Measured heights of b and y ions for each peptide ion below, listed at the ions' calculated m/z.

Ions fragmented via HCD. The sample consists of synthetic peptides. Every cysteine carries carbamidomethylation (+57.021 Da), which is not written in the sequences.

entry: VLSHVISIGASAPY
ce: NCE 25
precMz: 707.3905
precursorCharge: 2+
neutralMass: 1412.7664
| m/z (Th) | rel_int | Ion |
| :-: | :-: | :-: |
| 279.134 | 10000 | y(2) |
| 350.171 | 500 | y(3) |
| 532.809 | 200 | b(11)^2 |
| 536.319 | 300 | b(5) |
| 565.262 | 200 | y(6) |
| 649.403 | 500 | b(6) |
| 736.435 | 200 | b(7) |
| 849.519 | 500 | b(8) |
| 906.541 | 200 | b(9) |
| 977.578 | 700 | b(10) |
| 1064.610 | 400 | b(11) |
| 1135.647 | 1400 | b(12) |
$$$$

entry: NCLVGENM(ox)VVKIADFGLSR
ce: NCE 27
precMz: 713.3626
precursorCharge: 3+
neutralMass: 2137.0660
| m/z (Th) | rel_int | Ion |
| :-: | :-: | :-: |
| 175.119 | 200 | y(1) |
| 275.081 | 5400 | b(2) |
| 388.165 | 3999 | b(3) |
| 432.257 | 300 | y(4) |
| 487.233 | 700 | b(4) |
| 503.788 | 200 | y(9)^2 |
| 579.325 | 1600 | y(5) |
| 676.374 | 300 | y(12)^2 |
| 694.352 | 600 | y(6) |
| 733.395 | 900 | y(13)^2 |
| 765.389 | 1100 | y(7) |
| 797.917 | 800 | y(14)^2 |
| 826.427 | 10000 | y(15)^2 |
| 875.961 | 8198 | y(16)^2 |
| 878.473 | 900 | y(8) |
| 932.503 | 5400 | y(17)^2 |
| 1006.568 | 800 | y(9) |
| 1105.636 | 600 | y(10) |
| 1204.705 | 200 | y(11) |
$$$$

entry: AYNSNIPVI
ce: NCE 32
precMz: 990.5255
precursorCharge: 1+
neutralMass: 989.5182
| m/z (Th) | rel_int | Ion |
| :-: | :-: | :-: |
| 231.170 | 1400 | y(2) |
| 235.108 | 6001 | b(2) |
| 328.223 | 9302 | y(3) |
| 349.151 | 6499 | b(3) |
| 436.183 | 3999 | b(4) |
| 441.307 | 1400 | y(4) |
| 550.226 | 5601 | b(5) |
| 663.310 | 10000 | b(6) |
$$$$

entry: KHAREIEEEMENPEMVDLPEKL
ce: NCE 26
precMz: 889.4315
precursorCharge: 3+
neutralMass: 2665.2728
| m/z (Th) | rel_int | Ion |
| :-: | :-: | :-: |
| 260.197 | 2200 | y(2) |
| 266.161 | 500 | b(2) |
| 311.675 | 100 | b(5)^2 |
| 368.217 | 100 | b(6)^2 |
| 389.239 | 200 | y(3) |
| 432.738 | 600 | b(7)^2 |
| 486.292 | 7500 | y(4) |
| 493.299 | 100 | b(4) |
| 497.259 | 1100 | b(8)^2 |
| 561.781 | 4800 | b(9)^2 |
| 585.807 | 4600 | y(10)^2 |
| 599.376 | 3000 | y(5) |
| 622.342 | 200 | b(5) |
| 627.301 | 3999 | b(10)^2 |
| 642.829 | 800 | y(11)^2 |
| 691.822 | 6699 | b(11)^2 |
| 714.403 | 1899 | y(6) |
| 735.426 | 400 | b(6) |
| 748.844 | 10000 | b(12)^2 |
| 797.370 | 900 | b(13)^2 |
| 813.472 | 1700 | y(7) |
| 861.891 | 2200 | b(14)^2 |
| 864.469 | 600 | b(7) |
| 927.411 | 1300 | b(15)^2 |
| 944.512 | 1899 | y(8) |
| 976.946 | 1200 | b(16)^2 |
| 993.511 | 700 | b(8) |
| 1034.459 | 2100 | b(17)^2 |
| 1073.555 | 1000 | y(9) |
| 1091.001 | 3101 | b(18)^2 |
| 1122.554 | 1300 | b(9) |
| 1170.608 | 4600 | y(10) |
| 1201.067 | 300 | y(20)^2 |
| 1204.049 | 400 | b(20)^2 |
| 1253.594 | 500 | b(10) |
| 1269.596 | 300 | y(21)^2 |
| 1284.650 | 1000 | y(11) |
| 1382.637 | 600 | b(11) |
| 1413.693 | 300 | y(12) |
| 1496.680 | 600 | b(12) |
$$$$

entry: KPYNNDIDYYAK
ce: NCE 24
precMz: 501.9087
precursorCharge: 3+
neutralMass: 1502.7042
| m/z (Th) | rel_int | Ion |
| :-: | :-: | :-: |
| 147.113 | 300 | y(1) |
| 218.150 | 800 | y(2) |
| 226.155 | 700 | b(2) |
| 272.642 | 200 | y(4)^2 |
| 309.156 | 400 | b(5)^2 |
| 330.155 | 200 | y(5)^2 |
| 366.669 | 2800 | b(6)^2 |
| 381.213 | 1100 | y(3) |
| 386.697 | 300 | y(6)^2 |
| 389.218 | 400 | b(3) |
| 480.725 | 100 | b(8)^2 |
| 503.261 | 500 | b(4) |
| 544.277 | 2100 | y(4) |
| 617.304 | 1200 | b(5) |
| 659.304 | 10000 | y(5) |
| 732.331 | 7202 | b(6) |
| 772.388 | 1899 | y(6) |
| 845.415 | 200 | b(7) |
| 887.415 | 200 | y(7) |
| 960.442 | 100 | b(8) |
$$$$

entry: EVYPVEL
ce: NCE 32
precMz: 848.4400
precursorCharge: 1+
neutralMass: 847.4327
| m/z (Th) | rel_int | Ion |
| :-: | :-: | :-: |
| 229.118 | 3301 | b(2) |
| 261.145 | 1700 | y(2) |
| 392.182 | 1100 | b(3) |
| 457.266 | 10000 | y(4) |
| 489.234 | 2200 | b(4) |
| 620.329 | 2800 | y(5) |
$$$$

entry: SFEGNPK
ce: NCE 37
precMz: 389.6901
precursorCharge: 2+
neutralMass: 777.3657
| m/z (Th) | rel_int | Ion |
| :-: | :-: | :-: |
| 147.113 | 3799 | y(1) |
| 208.119 | 1600 | y(4)^2 |
| 235.108 | 4600 | b(2) |
| 244.166 | 10000 | y(2) |
| 358.208 | 600 | y(3) |
| 415.230 | 1801 | y(4) |
| 544.273 | 2800 | y(5) |
$$$$

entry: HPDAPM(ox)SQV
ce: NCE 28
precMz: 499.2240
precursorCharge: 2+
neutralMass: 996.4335
| m/z (Th) | rel_int | Ion |
| :-: | :-: | :-: |
| 118.086 | 1100 | y(1) |
| 235.119 | 1200 | b(2) |
| 246.145 | 1000 | y(2) |
| 259.622 | 3799 | b(5)^2 |
| 333.139 | 10000 | b(6)^2 |
| 333.177 | 600 | y(3) |
| 350.146 | 200 | b(3) |
| 376.655 | 2900 | b(7)^2 |
| 421.183 | 5098 | b(4) |
| 440.685 | 900 | b(8)^2 |
| 518.236 | 700 | b(5) |
| 577.265 | 500 | y(5) |
| 665.271 | 8901 | b(6) |
| 752.303 | 2300 | b(7) |
| 880.362 | 2600 | b(8) |
$$$$

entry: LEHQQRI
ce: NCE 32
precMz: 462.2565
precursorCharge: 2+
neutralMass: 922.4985
| m/z (Th) | rel_int | Ion |
| :-: | :-: | :-: |
| 243.134 | 1000 | b(2) |
| 288.203 | 600 | y(2) |
| 341.193 | 10000 | y(5)^2 |
| 380.193 | 1300 | b(3) |
| 396.709 | 2400 | b(6)^2 |
| 405.714 | 4199 | y(6)^2 |
| 416.262 | 2000 | y(3) |
| 544.320 | 6899 | y(4) |
| 681.379 | 5898 | y(5) |
| 810.422 | 1801 | y(6) |
$$$$

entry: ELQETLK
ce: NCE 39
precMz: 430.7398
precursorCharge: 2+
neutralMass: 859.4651
| m/z (Th) | rel_int | Ion |
| :-: | :-: | :-: |
| 147.113 | 10000 | y(1) |
| 243.134 | 100 | b(2) |
| 260.197 | 4600 | y(2) |
| 361.245 | 4500 | y(3) |
| 490.287 | 2900 | y(4) |
| 618.346 | 1899 | y(5) |
| 731.430 | 200 | y(6) |
$$$$

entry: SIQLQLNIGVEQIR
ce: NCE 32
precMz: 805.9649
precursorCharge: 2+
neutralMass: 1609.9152
| m/z (Th) | rel_int | Ion |
| :-: | :-: | :-: |
| 175.119 | 1300 | y(1) |
| 201.123 | 3101 | b(2) |
| 288.203 | 700 | y(2) |
| 329.182 | 7202 | b(3) |
| 416.262 | 1500 | y(3) |
| 442.266 | 1801 | b(4) |
| 545.304 | 2400 | y(4) |
| 570.325 | 800 | b(5) |
| 644.373 | 1100 | y(5) |
| 683.409 | 800 | b(6) |
| 701.394 | 10000 | y(6) |
| 797.452 | 400 | b(7) |
| 814.478 | 3301 | y(7) |
| 910.536 | 500 | b(8) |
| 928.521 | 8901 | y(8) |
| 1041.605 | 9199 | y(9) |
| 1169.664 | 7202 | y(10) |
| 1282.748 | 4399 | y(11) |
| 1410.806 | 700 | y(12) |
$$$$

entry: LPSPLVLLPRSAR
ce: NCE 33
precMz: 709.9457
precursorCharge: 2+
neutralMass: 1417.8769
| m/z (Th) | rel_int | Ion |
| :-: | :-: | :-: |
| 175.119 | 10000 | y(1) |
| 211.144 | 2700 | b(2) |
| 298.176 | 1801 | b(3) |
| 333.188 | 600 | y(3) |
| 561.361 | 6299 | y(10)^2 |
| 586.342 | 1600 | y(5) |
| 604.877 | 3000 | y(11)^2 |
| 607.381 | 1700 | b(6) |
| 653.404 | 7700 | y(12)^2 |
| 699.426 | 700 | y(6) |
| 812.510 | 1700 | y(7) |
| 1121.715 | 1400 | y(10) |
| 1208.747 | 800 | y(11) |
| 1244.772 | 1600 | b(12) |
$$$$

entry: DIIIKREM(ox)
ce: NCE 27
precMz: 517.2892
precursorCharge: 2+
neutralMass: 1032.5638
| m/z (Th) | rel_int | Ion |
| :-: | :-: | :-: |
| 166.053 | 500 | y(1) |
| 229.118 | 5298 | b(2) |
| 295.096 | 200 | y(2) |
| 342.202 | 3501 | b(3) |
| 346.692 | 1500 | y(5)^2 |
| 370.245 | 100 | b(6)^2 |
| 403.234 | 10000 | y(6)^2 |
| 434.766 | 400 | b(7)^2 |
| 451.197 | 1700 | y(3) |
| 455.286 | 500 | b(4) |
| 459.776 | 2800 | y(7)^2 |
| 579.292 | 6201 | y(4) |
| 692.376 | 9302 | y(5) |
| 739.482 | 300 | b(6) |
| 805.460 | 5498 | y(6) |
| 868.525 | 300 | b(7) |
$$$$